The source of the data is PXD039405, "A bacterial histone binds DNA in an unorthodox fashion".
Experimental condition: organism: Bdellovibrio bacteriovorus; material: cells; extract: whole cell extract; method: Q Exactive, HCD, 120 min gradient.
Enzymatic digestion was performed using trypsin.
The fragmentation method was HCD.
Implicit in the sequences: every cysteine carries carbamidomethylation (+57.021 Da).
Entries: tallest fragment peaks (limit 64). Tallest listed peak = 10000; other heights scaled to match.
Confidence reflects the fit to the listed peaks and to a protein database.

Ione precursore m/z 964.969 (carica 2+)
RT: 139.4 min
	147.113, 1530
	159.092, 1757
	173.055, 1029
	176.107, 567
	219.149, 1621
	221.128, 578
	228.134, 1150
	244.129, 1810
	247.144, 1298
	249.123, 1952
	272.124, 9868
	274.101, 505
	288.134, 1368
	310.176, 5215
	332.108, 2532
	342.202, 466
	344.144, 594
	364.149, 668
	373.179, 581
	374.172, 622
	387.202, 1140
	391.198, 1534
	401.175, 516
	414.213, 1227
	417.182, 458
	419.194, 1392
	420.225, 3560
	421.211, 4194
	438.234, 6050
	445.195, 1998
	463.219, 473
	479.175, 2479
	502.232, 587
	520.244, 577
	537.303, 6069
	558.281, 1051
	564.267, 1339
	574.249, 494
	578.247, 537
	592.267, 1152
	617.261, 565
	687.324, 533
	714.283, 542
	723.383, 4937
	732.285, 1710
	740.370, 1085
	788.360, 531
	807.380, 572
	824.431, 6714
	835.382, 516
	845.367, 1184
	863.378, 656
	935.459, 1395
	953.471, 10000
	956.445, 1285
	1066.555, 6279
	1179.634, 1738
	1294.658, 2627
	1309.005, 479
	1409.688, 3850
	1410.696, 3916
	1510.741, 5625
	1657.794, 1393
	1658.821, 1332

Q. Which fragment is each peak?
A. 147.11 is y1+ +K, 310.18 is y2+ +Y, 438.23 is y3+ +Q, 537.30 is y4+ +V, 723.38 is y5+ +W, 824.43 is y6+ +T, 953.47 is y7+ +E, 1066.56 is y8+ +I, 1179.63 is y9+ +L, 1294.66 is y10+ +D, 1409.69 is y11+ +D, 1510.74 is y12+ +T, 173.06 is b2+ +GD, 272.12 is b3+ +V, 419.19 is b4+ +F, 520.24 is b5+ +T, 863.38 is b8+ +DDL, 420.23 is y3-H2O+, 421.21 is y3-NH3+, 935.46 is y7-H2O+, 502.23 is b5-H2O+, 617.26 is b6-H2O+, 732.29 is b7-H2O+, 845.37 is b8-H2O+, 244.13 is a3+, 391.20 is a4+, 835.38 is a8+, 956.45 is p-NH3++, 219.15 is int VF-CO, 221.13 is int FT-CO, 228.13 is int VQ, 247.14 is int VF, 249.12 is int FT, 288.13 is int TW, 332.11 is int TDD, 342.20 is int DLI, 344.14 is int DDL, 364.15 is int FTD, 387.20 is int TWV, 414.21 is int WVQ, 445.20 is int TDDL, 463.22 is int DVFT, 479.18 is int FTDD, 159.09 is imm. W, 1410.70 is y11+ 13C

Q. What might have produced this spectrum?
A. GDVFTDDLIETWVQYK
Match confidence: confident, 99%
Close rivals: none close

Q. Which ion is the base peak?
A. It is y7+ at m/z 953.471: the last 7 residues (ETWVQYK), charge 1+.

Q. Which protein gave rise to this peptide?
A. Glutamine synthetase (B9G79_16980, A0A1Z3NCI2, Bdellovibrio bacteriovorus), residues 432 to 447.

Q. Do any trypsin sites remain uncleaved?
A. There are none.

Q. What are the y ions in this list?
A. y1, y2, y3, y4, y5, y6, y7, y8, y9, y10, y11 and y12.